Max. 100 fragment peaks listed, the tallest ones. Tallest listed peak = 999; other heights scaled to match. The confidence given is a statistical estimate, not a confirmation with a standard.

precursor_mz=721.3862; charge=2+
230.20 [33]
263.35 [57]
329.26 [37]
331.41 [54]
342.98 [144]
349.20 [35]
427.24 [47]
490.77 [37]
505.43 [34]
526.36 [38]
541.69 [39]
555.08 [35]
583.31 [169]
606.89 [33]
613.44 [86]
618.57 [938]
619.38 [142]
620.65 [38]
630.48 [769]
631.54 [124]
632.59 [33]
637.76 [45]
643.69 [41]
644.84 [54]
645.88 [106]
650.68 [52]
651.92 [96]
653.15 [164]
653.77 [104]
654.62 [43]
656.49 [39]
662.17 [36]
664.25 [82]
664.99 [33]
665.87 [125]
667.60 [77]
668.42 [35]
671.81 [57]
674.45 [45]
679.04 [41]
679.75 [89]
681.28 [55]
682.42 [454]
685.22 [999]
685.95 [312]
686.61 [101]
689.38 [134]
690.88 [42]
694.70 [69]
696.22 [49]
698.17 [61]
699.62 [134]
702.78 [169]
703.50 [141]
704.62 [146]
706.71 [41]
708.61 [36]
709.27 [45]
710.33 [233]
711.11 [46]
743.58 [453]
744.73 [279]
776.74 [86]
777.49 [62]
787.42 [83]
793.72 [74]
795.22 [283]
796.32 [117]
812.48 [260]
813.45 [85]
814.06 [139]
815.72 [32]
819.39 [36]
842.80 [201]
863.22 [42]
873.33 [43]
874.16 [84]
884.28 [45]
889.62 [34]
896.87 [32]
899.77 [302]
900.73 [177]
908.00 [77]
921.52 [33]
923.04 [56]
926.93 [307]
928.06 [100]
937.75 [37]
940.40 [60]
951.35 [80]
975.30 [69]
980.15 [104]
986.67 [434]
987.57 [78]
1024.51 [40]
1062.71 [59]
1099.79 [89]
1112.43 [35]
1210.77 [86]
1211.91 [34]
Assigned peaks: b_2 (230.20) | y_3 (331.41) | b_5-NH3 (526.36) | b_6-NH3 (583.31) | y_6-NH3 (613.44) | y_6 (630.48) | y_6 iso1 (631.54) | b_7-NH3 (682.42) | b_7 (699.62) | y_7 (743.58) | y_7 iso1 (744.73) | b_8 (812.48) | b_8 iso1 (813.45) | y_8 (842.80) | y_9 (899.77) | y_9 iso1 (900.73) | y_10 (986.67) | y_10 iso1 (987.57) | y_11 (1099.79) | b_12 (1210.77) | b_12 iso1 (1211.91)
Top candidate: NN(+0.98)LISGVIPSDVGR (medium, 75%) or N(+0.98)NLISGVIPSDVGR (very low, 20%)
Measured neutral mass: 1440.758 Da

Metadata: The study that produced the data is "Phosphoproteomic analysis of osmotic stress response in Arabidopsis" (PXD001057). The biological source of the sample is Arabidopsis thaliana. Conditions of this sample: strain: Columbia-0; genotype: wild type; time: 10 d growth, 5 min treatment; medium: modified Murashige and Skoog liquid medium with 1% sucrose; extract: soluble fraction, phosphopeptides enriched by TiO2; fraction: SCX fraction 6. What were the spectra measured on? LTQ Orbitrap. Fragment m/z values are accurate only to about 0.5.